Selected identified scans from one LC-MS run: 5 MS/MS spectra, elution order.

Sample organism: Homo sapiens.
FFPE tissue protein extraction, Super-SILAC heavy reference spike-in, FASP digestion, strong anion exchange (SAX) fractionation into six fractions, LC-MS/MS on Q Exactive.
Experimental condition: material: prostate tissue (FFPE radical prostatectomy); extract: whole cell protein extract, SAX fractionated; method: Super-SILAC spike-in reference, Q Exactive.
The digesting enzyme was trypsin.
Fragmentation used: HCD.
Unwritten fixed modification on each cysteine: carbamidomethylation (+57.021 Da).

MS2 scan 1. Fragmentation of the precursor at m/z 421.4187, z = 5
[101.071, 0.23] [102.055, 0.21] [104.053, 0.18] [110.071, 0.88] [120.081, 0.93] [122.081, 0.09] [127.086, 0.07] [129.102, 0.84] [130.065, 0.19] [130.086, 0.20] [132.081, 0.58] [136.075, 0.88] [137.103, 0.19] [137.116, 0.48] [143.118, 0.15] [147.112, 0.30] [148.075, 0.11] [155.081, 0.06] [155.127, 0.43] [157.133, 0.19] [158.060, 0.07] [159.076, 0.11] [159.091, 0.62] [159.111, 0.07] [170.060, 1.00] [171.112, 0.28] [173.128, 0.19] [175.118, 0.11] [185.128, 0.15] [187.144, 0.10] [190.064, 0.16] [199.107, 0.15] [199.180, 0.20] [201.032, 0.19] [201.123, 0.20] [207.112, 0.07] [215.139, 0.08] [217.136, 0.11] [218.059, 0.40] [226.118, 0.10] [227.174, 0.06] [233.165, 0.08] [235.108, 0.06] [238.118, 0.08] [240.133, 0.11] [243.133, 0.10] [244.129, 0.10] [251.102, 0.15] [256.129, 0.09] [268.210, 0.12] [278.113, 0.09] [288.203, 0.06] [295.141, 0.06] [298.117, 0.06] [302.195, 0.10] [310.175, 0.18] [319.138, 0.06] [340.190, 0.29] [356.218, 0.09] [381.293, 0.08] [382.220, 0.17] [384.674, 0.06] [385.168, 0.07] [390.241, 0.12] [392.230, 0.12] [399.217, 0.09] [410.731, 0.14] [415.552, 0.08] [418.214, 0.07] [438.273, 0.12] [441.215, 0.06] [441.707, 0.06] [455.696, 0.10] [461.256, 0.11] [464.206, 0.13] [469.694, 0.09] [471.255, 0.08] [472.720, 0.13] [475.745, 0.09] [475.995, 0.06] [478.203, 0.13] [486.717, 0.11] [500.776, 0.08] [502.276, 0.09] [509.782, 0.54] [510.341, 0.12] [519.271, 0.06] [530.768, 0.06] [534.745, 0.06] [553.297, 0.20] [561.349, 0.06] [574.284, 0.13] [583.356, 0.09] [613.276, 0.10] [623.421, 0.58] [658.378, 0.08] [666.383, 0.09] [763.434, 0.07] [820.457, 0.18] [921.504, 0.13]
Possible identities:
  WQKDYNHLPTGPLDKYK (prob. 99%)
Mods: none
Formula: C98H143N25O27
Observed mass: 2102.057 Da
Interpreted peaks:
101.071  Q immonium
110.071  H immonium
129.102  y(1)-H2O
130.086  y(1)-NH3
136.075  Y immonium
147.112  y(1)
159.091  W immonium
238.118  PTG-H2O internal
256.129  PTG internal
298.117  b(2)-NH3
310.175  y(2)
340.190  y(9)³⁺
382.220  y(6)²⁺
410.731  y(7)²⁺
438.273  y(3)
461.256  y(8)²⁺
478.203  b(7)-NH3²⁺
486.717  b(7)²⁺
500.776  y(9)-H2O²⁺
509.782  y(9)²⁺
534.745  b(8)-NH3²⁺
553.297  y(4)
666.383  y(5)
763.434  y(6)
820.457  y(7)
921.504  y(8)

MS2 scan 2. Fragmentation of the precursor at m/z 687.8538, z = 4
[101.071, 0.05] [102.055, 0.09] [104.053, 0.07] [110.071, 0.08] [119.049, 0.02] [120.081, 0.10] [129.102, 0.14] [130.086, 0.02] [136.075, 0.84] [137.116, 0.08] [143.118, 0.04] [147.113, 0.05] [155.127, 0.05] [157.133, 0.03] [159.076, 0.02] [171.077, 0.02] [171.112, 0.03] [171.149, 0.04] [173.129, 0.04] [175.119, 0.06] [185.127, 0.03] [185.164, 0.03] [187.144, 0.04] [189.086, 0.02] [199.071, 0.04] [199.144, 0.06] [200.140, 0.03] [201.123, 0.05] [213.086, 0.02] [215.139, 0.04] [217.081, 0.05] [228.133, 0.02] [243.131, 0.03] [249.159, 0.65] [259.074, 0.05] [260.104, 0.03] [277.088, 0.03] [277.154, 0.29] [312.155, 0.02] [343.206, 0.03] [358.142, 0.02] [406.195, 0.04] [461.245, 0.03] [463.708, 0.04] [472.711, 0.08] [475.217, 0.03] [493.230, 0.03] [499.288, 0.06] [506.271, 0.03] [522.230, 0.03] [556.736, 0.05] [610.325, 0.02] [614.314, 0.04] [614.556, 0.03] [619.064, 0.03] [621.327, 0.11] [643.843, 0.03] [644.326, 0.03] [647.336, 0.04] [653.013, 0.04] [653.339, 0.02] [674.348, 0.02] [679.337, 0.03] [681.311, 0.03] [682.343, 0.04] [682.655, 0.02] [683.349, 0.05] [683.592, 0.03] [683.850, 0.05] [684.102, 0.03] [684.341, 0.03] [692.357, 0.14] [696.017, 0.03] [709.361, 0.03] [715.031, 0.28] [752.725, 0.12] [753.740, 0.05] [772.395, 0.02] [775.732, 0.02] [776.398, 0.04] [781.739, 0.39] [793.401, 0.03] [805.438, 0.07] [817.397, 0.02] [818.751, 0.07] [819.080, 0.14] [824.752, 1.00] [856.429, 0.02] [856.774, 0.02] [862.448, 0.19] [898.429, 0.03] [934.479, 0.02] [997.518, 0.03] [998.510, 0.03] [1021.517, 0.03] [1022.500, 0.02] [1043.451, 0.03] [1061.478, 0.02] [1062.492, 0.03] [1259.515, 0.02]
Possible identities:
  YLESLGEEQRKEAERKLEEQQR (prob. 90%)
Mods: none
Formula: C115H190N36O42
Observed mass: 2747.386 Da
Interpreted peaks:
101.071  Q immonium
102.055  E immonium
136.075  Y immonium
143.118  LG-CO internal
171.112  LG internal
173.129  SL-CO internal
175.119  y(1)
189.086  ES-CO internal
199.071  ES-H2O internal
201.123  SL internal
215.139  LE-CO internal
217.081  ES internal
243.131  LE internal
249.159  a(2)
277.154  b(2)
406.195  b(3)
475.217  b(4)-H2O
493.230  b(4)
643.843  y(10)²⁺
653.013  y(15)³⁺
683.349  prec-H2O⁴⁺
683.592  prec-NH3⁴⁺
696.017  y(16)³⁺
715.031  y(17)³⁺
752.725  y(18)³⁺
781.739  y(19)³⁺
824.752  y(20)³⁺
862.448  y(21)³⁺

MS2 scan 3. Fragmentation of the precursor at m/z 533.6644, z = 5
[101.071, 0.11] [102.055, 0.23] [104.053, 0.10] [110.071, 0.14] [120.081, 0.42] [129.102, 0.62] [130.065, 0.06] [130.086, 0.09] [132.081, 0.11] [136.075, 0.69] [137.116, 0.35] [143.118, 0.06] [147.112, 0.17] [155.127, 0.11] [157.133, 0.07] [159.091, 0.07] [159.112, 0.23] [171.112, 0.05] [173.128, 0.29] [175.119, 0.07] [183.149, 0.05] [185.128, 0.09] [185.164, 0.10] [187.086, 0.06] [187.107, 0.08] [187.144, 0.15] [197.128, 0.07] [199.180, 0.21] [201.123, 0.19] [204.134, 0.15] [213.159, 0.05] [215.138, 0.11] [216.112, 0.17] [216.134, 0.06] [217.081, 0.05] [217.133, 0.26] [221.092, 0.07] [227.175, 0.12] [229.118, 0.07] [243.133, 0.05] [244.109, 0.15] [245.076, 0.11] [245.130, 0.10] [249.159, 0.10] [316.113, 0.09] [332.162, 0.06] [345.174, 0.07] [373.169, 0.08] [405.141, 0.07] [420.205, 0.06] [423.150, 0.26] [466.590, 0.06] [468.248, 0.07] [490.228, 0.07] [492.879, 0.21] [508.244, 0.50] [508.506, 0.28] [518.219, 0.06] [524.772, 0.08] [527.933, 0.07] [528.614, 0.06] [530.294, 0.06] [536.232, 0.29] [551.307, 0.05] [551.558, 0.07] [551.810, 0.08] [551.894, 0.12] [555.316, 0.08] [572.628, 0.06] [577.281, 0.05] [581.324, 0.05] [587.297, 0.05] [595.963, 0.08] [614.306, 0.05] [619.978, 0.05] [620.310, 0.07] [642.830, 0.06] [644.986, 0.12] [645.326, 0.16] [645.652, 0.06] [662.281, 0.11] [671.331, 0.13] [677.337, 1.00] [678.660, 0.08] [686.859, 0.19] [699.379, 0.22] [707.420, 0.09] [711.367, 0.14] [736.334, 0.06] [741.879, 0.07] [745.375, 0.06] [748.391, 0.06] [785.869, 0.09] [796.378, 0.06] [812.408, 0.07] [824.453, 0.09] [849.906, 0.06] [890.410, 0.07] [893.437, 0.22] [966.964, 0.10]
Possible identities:
  YGSDIVPFSKVDEEQMKYKSEGK (prob. 99%)
Mods: none
Formula: C118H182N28O40S
Observed mass: 2663.286 Da
Interpreted peaks:
101.071  Q immonium
102.055  E immonium
104.053  M immonium
120.081  F immonium
129.102  y(1)-H2O
130.086  y(1)-NH3
136.075  Y immonium
147.112  y(1)
187.107  y(2)-NH3
204.134  y(2)
221.092  b(2)
332.162  PFS internal
345.174  KSE internal
373.169  GSDI internal
405.141  b(4)-H2O
420.205  y(4)
423.150  b(4)
518.219  b(5)-H2O
530.294  y(5)-H2O
536.232  b(5)
595.963  y(15)³⁺
614.306  y(10)²⁺
644.986  y(16)³⁺
645.326  y(16)³⁺ iso1
677.337  y(17)³⁺
711.367  y(6)
736.334  y(12)²⁺
785.869  y(13)²⁺
849.906  y(14)²⁺
893.437  y(15)²⁺
966.964  y(16)²⁺

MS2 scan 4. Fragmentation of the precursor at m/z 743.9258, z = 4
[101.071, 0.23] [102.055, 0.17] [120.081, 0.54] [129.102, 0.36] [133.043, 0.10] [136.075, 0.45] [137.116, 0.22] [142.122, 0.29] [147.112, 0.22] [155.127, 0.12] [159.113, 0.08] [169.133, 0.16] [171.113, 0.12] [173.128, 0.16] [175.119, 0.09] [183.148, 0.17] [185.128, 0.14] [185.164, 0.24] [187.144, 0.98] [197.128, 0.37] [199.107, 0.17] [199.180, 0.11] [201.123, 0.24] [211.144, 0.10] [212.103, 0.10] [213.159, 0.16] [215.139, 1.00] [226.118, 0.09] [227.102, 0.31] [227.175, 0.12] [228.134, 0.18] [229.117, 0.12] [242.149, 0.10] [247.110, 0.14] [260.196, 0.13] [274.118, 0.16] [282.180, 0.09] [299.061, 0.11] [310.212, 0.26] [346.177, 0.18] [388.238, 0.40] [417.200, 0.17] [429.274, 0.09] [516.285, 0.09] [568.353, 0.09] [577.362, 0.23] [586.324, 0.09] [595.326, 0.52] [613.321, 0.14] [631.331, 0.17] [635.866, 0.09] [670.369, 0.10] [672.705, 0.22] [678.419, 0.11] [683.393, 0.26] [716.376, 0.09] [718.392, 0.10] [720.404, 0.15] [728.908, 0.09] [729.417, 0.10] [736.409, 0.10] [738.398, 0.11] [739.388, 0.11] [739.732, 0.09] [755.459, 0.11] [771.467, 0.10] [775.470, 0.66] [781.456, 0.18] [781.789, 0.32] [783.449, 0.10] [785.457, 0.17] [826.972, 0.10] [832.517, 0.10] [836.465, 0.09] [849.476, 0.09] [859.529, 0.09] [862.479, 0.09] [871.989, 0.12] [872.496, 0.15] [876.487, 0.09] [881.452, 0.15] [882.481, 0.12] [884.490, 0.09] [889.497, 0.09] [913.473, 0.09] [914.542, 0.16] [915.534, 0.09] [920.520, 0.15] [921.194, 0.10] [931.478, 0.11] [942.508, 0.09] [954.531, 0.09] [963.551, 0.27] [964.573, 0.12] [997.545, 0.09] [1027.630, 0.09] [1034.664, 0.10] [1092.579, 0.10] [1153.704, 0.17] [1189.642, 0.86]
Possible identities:
  ITLTSDPRLPYKVLSVPESTPFTAVLK (prob. 90%)
Mods: none
Formula: C138H226N32O40
Observed mass: 2971.674 Da
Interpreted peaks:
102.055  E immonium
120.081  F immonium
129.102  y(1)-H2O
136.075  Y immonium
147.112  y(1)
171.113  AV internal
173.128  LS-CO internal
183.148  LP-CO internal
185.164  VL-CO internal
187.144  a(2)
197.128  b(2)-H2O
199.107  TP internal
201.123  LS internal
211.144  LP internal
213.159  VL internal
215.139  b(2)
227.102  PE internal
260.196  y(2)
310.212  b(3)-H2O
346.177  TPF internal
388.238  y(7)²⁺
417.200  LTSD internal
429.274  b(4)
586.324  y(11)-H2O²⁺
595.326  y(11)²⁺
613.321  b(6)-H2O
631.331  b(6)
678.419  y(6)
736.409  y(14)-NH3²⁺
755.459  PRLPYK internal
775.470  y(7)
781.456  y(21)³⁺
781.789  y(21)³⁺ iso1
785.457  y(15)-H2O²⁺
882.481  y(24)³⁺
884.490  b(8)
963.551  y(9)
1092.579  y(10)
1189.642  y(11)

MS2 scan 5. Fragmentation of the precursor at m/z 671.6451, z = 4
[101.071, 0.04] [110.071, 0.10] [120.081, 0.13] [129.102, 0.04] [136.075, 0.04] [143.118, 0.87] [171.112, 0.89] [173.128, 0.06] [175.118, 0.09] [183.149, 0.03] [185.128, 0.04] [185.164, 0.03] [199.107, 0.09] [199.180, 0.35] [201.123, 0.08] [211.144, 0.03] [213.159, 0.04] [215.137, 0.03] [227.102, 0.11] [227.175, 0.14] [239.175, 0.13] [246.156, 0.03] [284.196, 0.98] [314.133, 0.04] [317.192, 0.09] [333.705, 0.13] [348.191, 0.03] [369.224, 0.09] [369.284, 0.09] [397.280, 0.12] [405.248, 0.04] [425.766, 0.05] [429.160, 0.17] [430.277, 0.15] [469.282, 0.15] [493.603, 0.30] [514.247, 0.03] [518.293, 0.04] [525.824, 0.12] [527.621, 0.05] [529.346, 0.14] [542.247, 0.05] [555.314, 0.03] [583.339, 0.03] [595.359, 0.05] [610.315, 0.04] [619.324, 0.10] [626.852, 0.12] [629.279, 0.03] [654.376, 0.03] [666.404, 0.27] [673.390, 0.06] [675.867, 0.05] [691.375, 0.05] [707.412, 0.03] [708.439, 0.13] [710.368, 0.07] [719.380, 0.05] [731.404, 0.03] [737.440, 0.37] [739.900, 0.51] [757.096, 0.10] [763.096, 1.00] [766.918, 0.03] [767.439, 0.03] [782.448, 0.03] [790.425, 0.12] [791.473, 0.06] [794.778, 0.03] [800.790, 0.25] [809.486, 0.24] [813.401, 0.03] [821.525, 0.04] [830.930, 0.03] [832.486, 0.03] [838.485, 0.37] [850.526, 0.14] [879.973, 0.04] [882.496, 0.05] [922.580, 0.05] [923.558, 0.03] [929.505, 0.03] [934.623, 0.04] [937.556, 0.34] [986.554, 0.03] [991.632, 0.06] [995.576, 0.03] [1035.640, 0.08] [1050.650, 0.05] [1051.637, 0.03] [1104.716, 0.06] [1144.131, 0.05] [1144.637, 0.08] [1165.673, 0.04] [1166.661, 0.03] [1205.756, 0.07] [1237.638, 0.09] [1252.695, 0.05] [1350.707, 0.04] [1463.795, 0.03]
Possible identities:
  AVLIPIREVLTPESDISIAHVLAAR (prob. 99%)
Mods: none
Formula: C121H207N33O35
Observed mass: 2682.551 Da
Interpreted peaks:
110.071  H immonium
143.118  a(2)
171.112  b(2)
173.128  IS-CO internal
175.118  y(1)
183.149  IP-CO internal
185.128  IA internal
185.164  VL-CO internal
199.107  TP internal
199.180  LI-CO internal
201.123  IS internal
211.144  IP internal
213.159  VL internal
215.137  LT internal
227.102  PE internal
227.175  LI internal
246.156  y(2)
284.196  b(3)
314.133  PES internal
317.192  y(3)
333.705  y(6)²⁺
369.224  y(7)²⁺
369.284  a(4)
397.280  b(4)
425.766  y(8)²⁺
429.160  PESD internal
430.277  y(4)
469.282  y(9)²⁺
493.603  y(14)³⁺
525.824  y(10)²⁺
529.346  y(5)
542.247  PESDI internal
583.339  y(11)²⁺
595.359  PIREV internal
626.852  y(12)²⁺
629.279  PESDIS internal
666.404  y(6)
691.375  y(13)²⁺
708.439  PIREVL internal
737.440  y(7)
739.900  y(14)²⁺
763.096  y(21)³⁺
790.425  y(15)²⁺
800.790  y(22)³⁺
838.485  y(23)³⁺
850.526  y(8)
937.556  y(9)
991.632  b(9)
1104.716  b(10)
1144.131  y(21)²⁺
1144.637  y(21)²⁺ iso1
1165.673  y(11)
1205.756  b(11)
1252.695  y(12)